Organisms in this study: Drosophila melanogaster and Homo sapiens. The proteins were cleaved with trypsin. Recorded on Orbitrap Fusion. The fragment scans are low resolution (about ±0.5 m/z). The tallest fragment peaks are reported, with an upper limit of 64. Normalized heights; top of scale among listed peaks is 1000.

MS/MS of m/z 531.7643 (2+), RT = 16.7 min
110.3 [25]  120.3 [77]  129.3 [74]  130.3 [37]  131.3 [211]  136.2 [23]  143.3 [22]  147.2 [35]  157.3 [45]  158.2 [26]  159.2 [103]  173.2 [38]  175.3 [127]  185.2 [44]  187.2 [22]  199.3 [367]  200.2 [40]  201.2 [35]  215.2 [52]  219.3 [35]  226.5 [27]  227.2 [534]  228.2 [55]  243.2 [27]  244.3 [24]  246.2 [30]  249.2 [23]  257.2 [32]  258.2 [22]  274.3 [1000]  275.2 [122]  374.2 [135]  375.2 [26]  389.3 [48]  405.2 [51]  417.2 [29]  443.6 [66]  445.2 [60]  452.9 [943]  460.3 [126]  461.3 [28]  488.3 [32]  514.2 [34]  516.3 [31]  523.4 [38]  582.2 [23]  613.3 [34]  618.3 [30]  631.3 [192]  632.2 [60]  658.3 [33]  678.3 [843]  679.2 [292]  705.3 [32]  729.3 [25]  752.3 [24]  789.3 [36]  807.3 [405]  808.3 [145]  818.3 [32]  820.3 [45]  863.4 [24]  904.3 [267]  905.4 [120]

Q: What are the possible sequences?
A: {"SAPEFAADVR": "99%"}

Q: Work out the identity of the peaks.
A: y1 (175.3), y2 (274.3), y3 (389.3), y4 (460.3), y6 (678.3), y7 (807.3), y8 (904.3), y8++ (452.9), b2 (159.2), a2 (131.3), y4 isotope (461.3), y6 isotope (679.2), y7 isotope (808.3), y8 isotope (905.4)

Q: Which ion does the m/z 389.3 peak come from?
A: m/z 389.3 corresponds to y3, i.e. the last 3 residues (DVR), charge 1+.

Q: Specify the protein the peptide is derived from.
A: Homeotic protein female sterile (fs(1)h, P13709, Drosophila melanogaster), residues 541 to 550.

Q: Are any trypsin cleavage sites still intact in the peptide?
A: Zero.